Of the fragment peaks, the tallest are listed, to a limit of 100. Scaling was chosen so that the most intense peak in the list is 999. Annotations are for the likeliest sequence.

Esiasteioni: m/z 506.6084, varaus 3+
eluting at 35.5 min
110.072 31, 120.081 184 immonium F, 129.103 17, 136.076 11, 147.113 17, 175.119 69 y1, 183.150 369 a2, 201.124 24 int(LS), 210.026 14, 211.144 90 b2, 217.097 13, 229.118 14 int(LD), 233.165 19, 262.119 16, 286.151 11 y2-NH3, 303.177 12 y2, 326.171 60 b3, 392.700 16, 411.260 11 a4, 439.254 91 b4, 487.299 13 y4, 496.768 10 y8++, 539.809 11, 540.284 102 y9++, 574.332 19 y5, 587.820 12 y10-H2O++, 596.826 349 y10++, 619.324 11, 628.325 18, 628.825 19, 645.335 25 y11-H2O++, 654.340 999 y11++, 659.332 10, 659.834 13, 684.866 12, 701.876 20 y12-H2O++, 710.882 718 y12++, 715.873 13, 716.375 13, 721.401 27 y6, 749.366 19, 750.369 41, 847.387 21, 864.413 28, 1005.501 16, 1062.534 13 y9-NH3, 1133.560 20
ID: PLDLSDRFSAIQR
ID confidence: firm, 99%
Modified residues: none; Theoretical neutral mass: 1516.7998 Da; Matched intensity: 89%; Protein: DNA endonuclease RBBP8 (RBBP8, Q99708); Residues: 490-502; Protein's organism: Homo sapiens; Residues the ladder does not order: D6-R7, A10-I11

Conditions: Species of origin: Homo sapiens. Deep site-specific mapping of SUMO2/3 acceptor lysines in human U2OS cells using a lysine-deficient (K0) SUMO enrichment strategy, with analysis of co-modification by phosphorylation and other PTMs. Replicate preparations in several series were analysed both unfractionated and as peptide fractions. The protein sample was treated with trypsin for digestion. Method used for fragmentation: HCD.